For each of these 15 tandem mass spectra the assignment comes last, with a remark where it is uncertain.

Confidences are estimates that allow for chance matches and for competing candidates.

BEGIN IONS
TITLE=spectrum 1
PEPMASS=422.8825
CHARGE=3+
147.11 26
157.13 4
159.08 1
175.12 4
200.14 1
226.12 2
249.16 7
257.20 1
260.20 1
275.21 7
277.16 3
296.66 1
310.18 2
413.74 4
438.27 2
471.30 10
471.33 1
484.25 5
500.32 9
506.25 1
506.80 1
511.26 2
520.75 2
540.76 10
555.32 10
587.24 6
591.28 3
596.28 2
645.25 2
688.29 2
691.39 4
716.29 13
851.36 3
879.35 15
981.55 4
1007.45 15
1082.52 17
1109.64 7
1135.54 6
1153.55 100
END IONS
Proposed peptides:
  IADREDEYKK, 95%
Modified residues: none
Formula: C54H87N15O20
Annotated peaks: 147.11 y1 | 157.13 a2 | 257.20 y2-H2O | 275.21 y2 | 438.27 y3 | 484.25 y7^2 | 1082.52 y8 | 1135.54 y9-H2O | 1153.55 y9

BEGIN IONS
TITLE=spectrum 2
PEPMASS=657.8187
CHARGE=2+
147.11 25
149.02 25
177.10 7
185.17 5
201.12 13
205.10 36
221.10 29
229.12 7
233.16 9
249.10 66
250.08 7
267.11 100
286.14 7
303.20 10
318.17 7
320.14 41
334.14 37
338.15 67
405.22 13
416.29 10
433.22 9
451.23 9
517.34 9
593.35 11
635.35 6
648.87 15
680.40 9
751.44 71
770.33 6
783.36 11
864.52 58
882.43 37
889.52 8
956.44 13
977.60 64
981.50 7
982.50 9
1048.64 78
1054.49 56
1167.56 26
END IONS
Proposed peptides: no reliable match

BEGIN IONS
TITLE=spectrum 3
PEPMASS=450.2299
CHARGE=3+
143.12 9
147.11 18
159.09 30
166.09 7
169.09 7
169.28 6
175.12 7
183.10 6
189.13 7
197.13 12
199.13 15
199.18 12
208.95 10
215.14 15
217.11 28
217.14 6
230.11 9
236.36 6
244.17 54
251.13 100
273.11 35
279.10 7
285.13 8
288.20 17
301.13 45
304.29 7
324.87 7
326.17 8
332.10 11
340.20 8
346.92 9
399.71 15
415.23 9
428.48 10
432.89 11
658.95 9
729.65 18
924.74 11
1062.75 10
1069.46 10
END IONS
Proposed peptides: no confident match

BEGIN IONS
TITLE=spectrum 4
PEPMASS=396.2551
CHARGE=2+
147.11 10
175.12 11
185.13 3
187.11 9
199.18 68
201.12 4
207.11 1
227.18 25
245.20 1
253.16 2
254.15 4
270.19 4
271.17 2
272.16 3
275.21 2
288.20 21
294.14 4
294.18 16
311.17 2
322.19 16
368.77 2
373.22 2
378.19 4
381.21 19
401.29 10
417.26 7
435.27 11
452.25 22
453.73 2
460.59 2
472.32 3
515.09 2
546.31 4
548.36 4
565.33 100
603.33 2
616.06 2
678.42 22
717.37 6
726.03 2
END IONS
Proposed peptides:
  LLLASFK, 95%
Modified residues: none
Formula: C39H66N8O9
Annotated peaks: 147.11 y1 | 185.13 int. LA | 199.18 a2 | 227.18 b2 | 254.15 int. LAS-H2O | 272.16 int. LAS | 294.18 y2 | 381.21 y3 | 452.25 y4 | 565.33 y5 | 678.42 y6

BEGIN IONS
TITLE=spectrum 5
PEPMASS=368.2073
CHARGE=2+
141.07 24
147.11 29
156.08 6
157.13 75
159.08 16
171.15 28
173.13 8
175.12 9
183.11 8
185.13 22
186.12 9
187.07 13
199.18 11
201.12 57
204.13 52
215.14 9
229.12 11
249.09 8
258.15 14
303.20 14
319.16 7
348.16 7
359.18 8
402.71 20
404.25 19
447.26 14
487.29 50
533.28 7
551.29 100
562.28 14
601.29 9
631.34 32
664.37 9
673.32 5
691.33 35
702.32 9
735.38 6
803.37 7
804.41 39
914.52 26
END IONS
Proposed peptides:
  ALM[Oxidation]TVGK, 98%
Modified residues: oxidation on M3
Formula: C31H58N8O10S
Annotated peaks: 147.11 y1 | 157.13 a2 | 185.13 b2 | 186.12 y2-H2O | 204.13 y2 | 258.15 int. TVG | 303.20 y3 | 348.16 int. M[Oxidation]TV | 404.25 y4 | 487.29 y5-CH4SO | 533.28 y5-H2O | 551.29 y5 | 664.37 y6

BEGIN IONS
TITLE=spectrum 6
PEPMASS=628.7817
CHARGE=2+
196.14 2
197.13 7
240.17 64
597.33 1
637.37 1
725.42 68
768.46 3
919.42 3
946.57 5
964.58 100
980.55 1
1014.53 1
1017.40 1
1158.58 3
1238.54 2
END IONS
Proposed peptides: no peptide assigned

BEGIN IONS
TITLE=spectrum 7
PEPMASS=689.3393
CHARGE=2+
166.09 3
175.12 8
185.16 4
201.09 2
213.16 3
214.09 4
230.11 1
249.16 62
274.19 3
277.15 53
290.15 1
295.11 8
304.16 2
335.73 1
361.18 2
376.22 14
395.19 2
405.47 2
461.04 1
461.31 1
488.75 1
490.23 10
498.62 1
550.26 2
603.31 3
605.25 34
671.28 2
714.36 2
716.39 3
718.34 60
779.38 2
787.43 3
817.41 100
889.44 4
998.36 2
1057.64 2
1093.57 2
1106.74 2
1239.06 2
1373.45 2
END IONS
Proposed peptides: not identified

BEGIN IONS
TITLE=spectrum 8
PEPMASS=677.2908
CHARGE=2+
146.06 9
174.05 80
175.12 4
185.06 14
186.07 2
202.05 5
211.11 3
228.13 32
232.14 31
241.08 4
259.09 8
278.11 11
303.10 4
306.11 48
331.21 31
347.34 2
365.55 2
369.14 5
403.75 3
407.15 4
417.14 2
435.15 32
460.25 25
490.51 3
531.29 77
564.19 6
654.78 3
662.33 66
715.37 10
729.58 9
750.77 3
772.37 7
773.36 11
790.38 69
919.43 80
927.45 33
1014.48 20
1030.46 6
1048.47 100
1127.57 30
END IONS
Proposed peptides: no confident match

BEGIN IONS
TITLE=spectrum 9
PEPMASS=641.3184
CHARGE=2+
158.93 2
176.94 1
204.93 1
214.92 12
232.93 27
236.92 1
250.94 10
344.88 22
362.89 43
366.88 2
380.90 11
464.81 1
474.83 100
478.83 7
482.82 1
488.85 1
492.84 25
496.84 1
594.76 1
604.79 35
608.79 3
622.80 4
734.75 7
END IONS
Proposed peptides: no peptide assigned

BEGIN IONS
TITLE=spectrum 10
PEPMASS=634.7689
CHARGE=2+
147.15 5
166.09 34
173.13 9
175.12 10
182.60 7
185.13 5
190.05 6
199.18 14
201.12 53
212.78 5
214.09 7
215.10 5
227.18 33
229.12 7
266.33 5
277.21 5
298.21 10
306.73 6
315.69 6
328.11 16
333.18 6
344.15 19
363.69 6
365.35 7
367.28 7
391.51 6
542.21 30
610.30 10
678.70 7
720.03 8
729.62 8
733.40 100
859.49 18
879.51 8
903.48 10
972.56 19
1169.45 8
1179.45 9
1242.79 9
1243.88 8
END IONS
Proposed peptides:
  DLDAPDDVDFF, 50%
Annotated peaks: 166.09 y1 | 201.12 a2 | 229.12 b2 | 328.11 int. PDD | 344.15 b3 | 542.21 int. PDDVD

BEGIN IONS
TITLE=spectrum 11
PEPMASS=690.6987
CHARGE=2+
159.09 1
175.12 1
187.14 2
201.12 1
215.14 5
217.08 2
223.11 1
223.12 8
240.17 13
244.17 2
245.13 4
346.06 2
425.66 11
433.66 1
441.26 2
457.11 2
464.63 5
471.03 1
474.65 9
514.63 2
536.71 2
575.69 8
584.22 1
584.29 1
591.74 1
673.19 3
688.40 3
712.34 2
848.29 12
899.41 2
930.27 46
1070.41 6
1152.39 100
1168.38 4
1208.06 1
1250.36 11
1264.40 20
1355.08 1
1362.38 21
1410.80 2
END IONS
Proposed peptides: no reliable match

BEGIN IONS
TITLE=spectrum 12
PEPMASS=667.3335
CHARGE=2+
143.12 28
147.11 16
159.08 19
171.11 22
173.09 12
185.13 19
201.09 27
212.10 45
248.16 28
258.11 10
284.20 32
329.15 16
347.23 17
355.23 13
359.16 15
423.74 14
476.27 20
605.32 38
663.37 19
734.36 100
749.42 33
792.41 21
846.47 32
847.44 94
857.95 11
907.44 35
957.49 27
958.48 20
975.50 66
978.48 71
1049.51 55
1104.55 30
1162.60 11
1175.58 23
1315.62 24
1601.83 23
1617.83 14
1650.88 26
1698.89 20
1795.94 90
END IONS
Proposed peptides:
  ASAEQIEEEVTK, 90%
Modified residues: none
Formula: C55H92N14O24
Annotated peaks: 147.11 y1 | 159.08 b2 | 173.09 int. AE-CO | 201.09 int. AE | 212.10 b3-H2O | 248.16 y2 | 258.11 int. EQ | 329.15 int. AEQ | 347.23 y3 | 359.16 b4 | 476.27 y4 | 605.32 y5 | 734.36 y6 | 847.44 y7 | 957.49 y8-H2O | 958.48 y8-NH3 | 975.50 y8 | 1104.55 y9 | 1175.58 y10

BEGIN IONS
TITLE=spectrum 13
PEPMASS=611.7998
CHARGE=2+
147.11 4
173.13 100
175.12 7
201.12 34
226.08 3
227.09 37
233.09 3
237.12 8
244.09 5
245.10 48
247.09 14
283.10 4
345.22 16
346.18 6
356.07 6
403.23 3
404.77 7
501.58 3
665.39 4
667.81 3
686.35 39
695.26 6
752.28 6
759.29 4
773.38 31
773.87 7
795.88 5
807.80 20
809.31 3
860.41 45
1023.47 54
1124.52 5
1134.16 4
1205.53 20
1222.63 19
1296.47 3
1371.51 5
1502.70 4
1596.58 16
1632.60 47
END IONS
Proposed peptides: unidentified

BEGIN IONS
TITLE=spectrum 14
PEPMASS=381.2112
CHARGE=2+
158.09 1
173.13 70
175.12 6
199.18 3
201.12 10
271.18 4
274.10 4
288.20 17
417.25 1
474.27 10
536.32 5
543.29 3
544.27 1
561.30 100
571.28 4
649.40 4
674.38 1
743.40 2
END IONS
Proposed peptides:
  SLSGELR, 95%
Modified residues: none
Formula: C31H56N10O12
Annotated peaks: 158.09 y1-NH3 | 173.13 a2 | 175.12 y1 | 201.12 b2 | 271.18 y2-NH3 | 274.10 int. SGE | 288.20 y2 | 417.25 y3 | 474.27 y4 | 543.29 y5-H2O | 544.27 y5-NH3 | 561.30 y5 | 674.38 y6

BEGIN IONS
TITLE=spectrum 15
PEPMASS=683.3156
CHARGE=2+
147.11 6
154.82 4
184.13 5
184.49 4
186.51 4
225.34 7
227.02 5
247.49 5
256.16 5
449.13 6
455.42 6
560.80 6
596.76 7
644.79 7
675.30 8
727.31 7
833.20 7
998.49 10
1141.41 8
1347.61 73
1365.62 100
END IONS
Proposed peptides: no peptide assigned

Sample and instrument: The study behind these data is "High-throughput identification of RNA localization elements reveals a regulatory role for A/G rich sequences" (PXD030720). The sample was sourced from Mus musculus. The digestion used trypsin. The instrument used was Q Exactive HF. The software merged each recognised isotope cluster into one peak at charge 1.